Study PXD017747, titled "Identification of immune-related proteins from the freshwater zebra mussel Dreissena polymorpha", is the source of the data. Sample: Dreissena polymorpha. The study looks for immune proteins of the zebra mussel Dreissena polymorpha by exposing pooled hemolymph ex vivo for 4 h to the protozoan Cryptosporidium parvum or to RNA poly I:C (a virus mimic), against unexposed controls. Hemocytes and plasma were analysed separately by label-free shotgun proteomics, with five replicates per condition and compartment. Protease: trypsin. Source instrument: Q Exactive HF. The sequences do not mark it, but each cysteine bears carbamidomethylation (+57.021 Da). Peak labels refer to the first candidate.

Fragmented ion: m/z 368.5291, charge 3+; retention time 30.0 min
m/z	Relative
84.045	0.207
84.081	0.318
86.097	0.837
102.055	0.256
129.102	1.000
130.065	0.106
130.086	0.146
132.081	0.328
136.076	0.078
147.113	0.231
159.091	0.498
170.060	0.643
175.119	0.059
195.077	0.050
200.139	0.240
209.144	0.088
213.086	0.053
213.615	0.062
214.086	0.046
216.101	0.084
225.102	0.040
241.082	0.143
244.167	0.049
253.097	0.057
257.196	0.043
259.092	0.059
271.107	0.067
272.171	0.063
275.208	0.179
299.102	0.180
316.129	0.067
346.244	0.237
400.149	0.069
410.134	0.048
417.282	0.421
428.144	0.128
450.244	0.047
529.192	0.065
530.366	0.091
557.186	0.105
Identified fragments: y1 (147.113), y2 (275.208), y3 (346.244), y4 (417.282), y4^2 (209.144), y5 (530.366), b2 (316.129), y1-18 (129.102), y1-17 (130.086), y2-18 (257.196), y8-18^2 (450.244), E-18 immonium (84.045), K-17 immonium (84.081), L/I immonium (86.097), E immonium (102.055), W immonium (159.091)
Peptide matches:
1. WEEELAAKK, 99%
Modified residues: none
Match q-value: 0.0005
Source protein: Arginine kinase (DPMN_045310, A0A9D4I1A3)
Position in protein: 757-765
Species: Dreissena polymorpha
Neutral mass: 1102.565 Da
Stretches of unproven order: W1-E2